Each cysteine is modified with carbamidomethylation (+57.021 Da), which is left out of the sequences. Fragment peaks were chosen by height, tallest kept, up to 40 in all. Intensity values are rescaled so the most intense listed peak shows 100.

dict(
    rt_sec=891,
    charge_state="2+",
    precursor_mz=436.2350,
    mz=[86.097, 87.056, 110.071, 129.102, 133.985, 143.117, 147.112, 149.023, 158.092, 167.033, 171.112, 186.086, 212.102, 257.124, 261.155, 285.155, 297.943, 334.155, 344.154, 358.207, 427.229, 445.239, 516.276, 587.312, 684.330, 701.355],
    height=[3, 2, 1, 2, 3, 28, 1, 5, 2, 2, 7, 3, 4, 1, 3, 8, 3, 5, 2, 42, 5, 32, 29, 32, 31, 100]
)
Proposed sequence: GINAASPNK
Probability correct: 99%
Could also be: none
Error: -0.6 ppm; Source protein: Maltose/maltodextrin-binding periplasmic protein (malE, P0AEX9); Organism: Escherichia coli; Residues whose order the peaks leave open: G1-I2
Peaks accounted for: {"y_7": 701.355, "y_3": 358.207, "y_6": 587.312, "y_4": 445.239, "y_7-NH3": 684.330, "y_5": 516.276, "a_2": 143.117, "b_3": 285.155, "b_2": 171.112, "b_5": 427.229, "internal PN": 212.102, "imm L/I": 86.097, "y_2": 261.155, "internal NA": 186.086, "internal NA-CO": 158.092, "internal NAAS": 344.154, "y_1-H2O": 129.102, "imm N": 87.056, "internal NAA": 257.124, "y_1": 147.112}

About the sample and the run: The sample derives from Solanum tuberosum. Recorded for this sample: material: recombinant protein (GST-StBPA) in vitro kinase reaction; treatment: MBP-StBAK1 kinase domain. Proteolytic enzyme: trypsin. Tandem mass spectra were obtained on Q Exactive.